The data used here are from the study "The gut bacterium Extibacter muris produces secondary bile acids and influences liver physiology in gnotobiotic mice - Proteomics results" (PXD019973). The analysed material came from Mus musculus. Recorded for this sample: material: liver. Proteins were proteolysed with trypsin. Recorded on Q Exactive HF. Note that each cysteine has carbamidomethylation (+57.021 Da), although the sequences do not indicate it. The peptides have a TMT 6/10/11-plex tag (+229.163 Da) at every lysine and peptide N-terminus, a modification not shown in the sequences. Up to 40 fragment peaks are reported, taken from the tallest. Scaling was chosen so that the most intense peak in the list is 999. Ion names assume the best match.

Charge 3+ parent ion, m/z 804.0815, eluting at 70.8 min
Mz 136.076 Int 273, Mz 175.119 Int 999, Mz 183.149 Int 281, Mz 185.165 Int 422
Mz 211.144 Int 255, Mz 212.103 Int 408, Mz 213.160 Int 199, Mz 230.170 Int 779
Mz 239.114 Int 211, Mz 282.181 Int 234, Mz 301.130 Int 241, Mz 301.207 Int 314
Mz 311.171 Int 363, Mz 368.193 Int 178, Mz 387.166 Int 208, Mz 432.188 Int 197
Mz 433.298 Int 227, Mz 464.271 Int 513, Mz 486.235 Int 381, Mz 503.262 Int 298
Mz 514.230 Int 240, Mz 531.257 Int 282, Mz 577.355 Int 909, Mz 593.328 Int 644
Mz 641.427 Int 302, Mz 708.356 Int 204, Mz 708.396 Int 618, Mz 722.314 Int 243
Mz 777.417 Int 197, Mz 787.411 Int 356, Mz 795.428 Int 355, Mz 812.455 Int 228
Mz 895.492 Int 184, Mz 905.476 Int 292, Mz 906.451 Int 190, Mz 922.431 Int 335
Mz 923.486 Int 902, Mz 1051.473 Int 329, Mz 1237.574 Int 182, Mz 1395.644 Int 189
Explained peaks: 433.298 [y2+]; 593.328 [y3+]; 708.356 [y4+]; 906.451 [y6+]; 301.207 [b1+]; 464.271 [b2+]; 577.355 [b3+]; 708.396 [b4+]; 795.428 [b5+]; 923.486 [b6+]; 777.417 [b5-H2O+]; 905.476 [b6-H2O+]; 895.492 [a6+]; 183.149 [int. PL-CO]; 211.144 [int. PL]; 239.114 [int. HT]; 282.181 [int. PLA]; 301.130 [int. YH]; 136.076 [imm. Y]; 230.170 [tag ion]
Best candidate: AYLMSQPLAYHTPDCGK
Estimated confidence: secure
Close rivals: nothing close
Modified residues: only the fixed ones
Elemental formula: C102[13C]8H170N24[15N]2O30S2
Monoisotopic mass: 2409.2227 Da
Precursor mass error: +0.0 ppm
Backbone bonds with an ion: 10 of 16
From protein: Betaine--homocysteine S-methyltransferase 1 (Bhmt, O35490)
Location: 242-258
Protein's organism: Mus musculus
Neutral mass: 2409.223 Da
Stretches of unproven order: P7-H11, T12-P13, G16-K17